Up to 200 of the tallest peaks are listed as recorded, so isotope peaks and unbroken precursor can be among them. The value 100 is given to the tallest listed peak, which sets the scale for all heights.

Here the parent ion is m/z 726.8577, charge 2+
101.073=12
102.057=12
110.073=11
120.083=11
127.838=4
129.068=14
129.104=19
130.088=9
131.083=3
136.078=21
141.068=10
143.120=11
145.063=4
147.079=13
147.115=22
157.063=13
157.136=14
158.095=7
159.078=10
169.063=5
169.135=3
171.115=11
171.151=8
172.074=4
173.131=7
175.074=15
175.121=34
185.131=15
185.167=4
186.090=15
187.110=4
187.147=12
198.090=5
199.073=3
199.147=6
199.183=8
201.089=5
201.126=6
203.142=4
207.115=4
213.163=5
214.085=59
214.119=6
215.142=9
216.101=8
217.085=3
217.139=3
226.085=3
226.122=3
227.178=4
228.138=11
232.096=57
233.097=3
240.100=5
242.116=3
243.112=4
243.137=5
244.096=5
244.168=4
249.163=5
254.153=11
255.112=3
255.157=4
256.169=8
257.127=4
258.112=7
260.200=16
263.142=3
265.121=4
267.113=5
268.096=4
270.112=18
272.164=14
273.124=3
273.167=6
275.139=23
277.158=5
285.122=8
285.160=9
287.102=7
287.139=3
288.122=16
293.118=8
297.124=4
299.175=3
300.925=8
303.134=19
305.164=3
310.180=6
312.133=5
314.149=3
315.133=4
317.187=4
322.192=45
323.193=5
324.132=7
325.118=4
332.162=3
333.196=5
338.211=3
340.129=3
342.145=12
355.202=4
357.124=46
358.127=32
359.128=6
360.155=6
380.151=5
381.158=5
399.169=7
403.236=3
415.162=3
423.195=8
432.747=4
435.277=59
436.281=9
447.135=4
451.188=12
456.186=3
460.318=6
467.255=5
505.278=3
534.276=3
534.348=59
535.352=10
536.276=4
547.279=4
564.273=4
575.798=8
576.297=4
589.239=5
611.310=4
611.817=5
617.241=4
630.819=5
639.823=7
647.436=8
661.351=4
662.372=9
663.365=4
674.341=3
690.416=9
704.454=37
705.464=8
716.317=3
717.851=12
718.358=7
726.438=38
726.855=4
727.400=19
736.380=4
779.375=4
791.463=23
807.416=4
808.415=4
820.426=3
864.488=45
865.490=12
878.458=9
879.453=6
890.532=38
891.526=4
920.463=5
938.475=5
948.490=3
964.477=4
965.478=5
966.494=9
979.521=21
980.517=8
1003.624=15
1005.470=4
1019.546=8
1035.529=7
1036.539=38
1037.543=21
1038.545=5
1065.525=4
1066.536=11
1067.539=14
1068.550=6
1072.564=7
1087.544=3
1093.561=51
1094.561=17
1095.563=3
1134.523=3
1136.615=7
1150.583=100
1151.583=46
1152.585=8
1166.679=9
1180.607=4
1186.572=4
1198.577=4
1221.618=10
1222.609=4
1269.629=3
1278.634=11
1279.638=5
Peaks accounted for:
175.121 → y1
322.192 → y2
435.277 → y3
534.348 → y4
647.436 → y5
704.454 → y6
864.488 → y7
432.747 → y7(2+)
979.521 → y8
1036.539 → y9
1093.561 → y10
547.279 → y10(2+)
1150.583 → y11
575.798 → y11(2+)
1221.618 → y12
611.310 → y12(2+)
1278.634 → y13
639.823 → y13(2+)
175.074 → b2
232.096 → b3
303.134 → b4
360.155 → b5
158.095 → y1-NH3
305.164 → y2-NH3
630.819 → y13-H2O(2+)
674.341 → y14-H2O(2+)
157.063 → b2-H2O
214.085 → b3-H2O
285.122 → b4-H2O
342.145 → b5-H2O
399.169 → b6-H2O
456.186 → b7-H2O
147.079 → a2
275.139 → a4
332.162 → a5
717.851 → precursor-H2O(2+)
726.855 → precursor(2+)
101.073 → internal GA-CO
129.068 → internal GA
143.120 → internal GI-CO
145.063 → internal SG
171.115 → internal GI
172.074 → internal GGG
185.167 → internal IV-CO
186.090 → internal GAG
198.090 → internal SGA-H2O
213.163 → internal IV
216.101 → internal SGA
243.112 → internal GAGG
273.124 → internal SGAG
287.102 → internal GGGD
120.083 → imm. F
233.097 → b3+i
323.193 → y2+i
436.281 → y3+i
535.352 → y4+i
576.297 → y11(2+)+i
611.817 → y12(2+)+i
705.464 → y6+i
718.358 → precursor-H2O(2+)+i
865.490 → y7+i
980.517 → y8+i
1037.543 → y9+i
1038.545 → y9+2i
1094.561 → y10+i
1095.563 → y10+2i
1151.583 → y11+i
1152.585 → y11+2i
1279.638 → y13+i
Match: SSGAGGGDC(cam)GIVLFR
Probability: 99%
Theoretical neutral mass: 1451.6827 Da
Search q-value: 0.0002
Taxon: Carnobacterium maltaromaticum
Likely co-fragmented peptide: ASEYIVTTESIIK, charge 2, m/z 727.40; its peaks: y1 147.115, b2 159.078, y2 260.200, b3 288.122, b4 451.188, y4 460.318, b5 564.273, y6 690.416, y7 791.463, y8 890.532, y9 1003.624, y10 1166.679

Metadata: Conditions of this sample: material: bacterial cells; medium: meat simulation medium; time: exponential growth phase. The proteins had been digested by trypsin. Instrument used: Q Exactive HF-X. Fragmentation used: HCD.